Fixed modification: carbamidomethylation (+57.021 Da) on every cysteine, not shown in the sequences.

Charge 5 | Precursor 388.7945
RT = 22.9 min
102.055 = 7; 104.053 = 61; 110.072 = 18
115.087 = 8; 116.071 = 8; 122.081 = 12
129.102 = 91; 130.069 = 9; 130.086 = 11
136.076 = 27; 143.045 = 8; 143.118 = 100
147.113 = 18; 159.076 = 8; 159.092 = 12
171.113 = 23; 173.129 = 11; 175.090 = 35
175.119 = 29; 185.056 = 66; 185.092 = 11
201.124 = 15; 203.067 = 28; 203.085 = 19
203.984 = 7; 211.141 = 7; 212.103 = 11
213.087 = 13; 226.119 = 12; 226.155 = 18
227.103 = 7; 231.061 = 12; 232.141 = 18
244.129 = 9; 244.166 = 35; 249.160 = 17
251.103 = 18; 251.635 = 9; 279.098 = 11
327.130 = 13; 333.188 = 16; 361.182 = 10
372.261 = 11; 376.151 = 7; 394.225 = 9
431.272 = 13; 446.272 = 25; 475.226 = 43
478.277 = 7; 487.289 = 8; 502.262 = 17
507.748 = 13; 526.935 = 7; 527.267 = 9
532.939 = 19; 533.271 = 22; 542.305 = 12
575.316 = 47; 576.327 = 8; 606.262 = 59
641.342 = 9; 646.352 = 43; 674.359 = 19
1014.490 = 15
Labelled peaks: 102.055 (E immonium); 129.102 (y1-H2O+); 130.086 (y1-NH3+); 147.113 (y1+); 159.092 (W immonium); 201.124 (a2+); 226.155 (y2-H2O+); 244.166 (y2+); 372.261 (y3+); 487.289 (y4+); 507.748 (y8++); 532.939 (y13+++); 533.271 (y13+++ iso1); 1014.490 (y8+)
Top candidate: IDDPNDKKPEDWDKPK
Confidence: very likely, 90%
Theoretical neutral mass: 1938.9323 Da; Mass error: +2.0 ppm; Matched intensity: 23%; Bonds covered: 6 of 15; Order not fixed by the main ion series: I1-D3, P4-K8, P9-W12

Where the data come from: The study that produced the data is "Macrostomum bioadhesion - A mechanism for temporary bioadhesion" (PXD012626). The sample analysed here came from Macrostomum lignano. Conditions of this sample: strain: DV1. The enzyme used for digestion was trypsin. Which instrument and fragmentation? Q Exactive and HCD.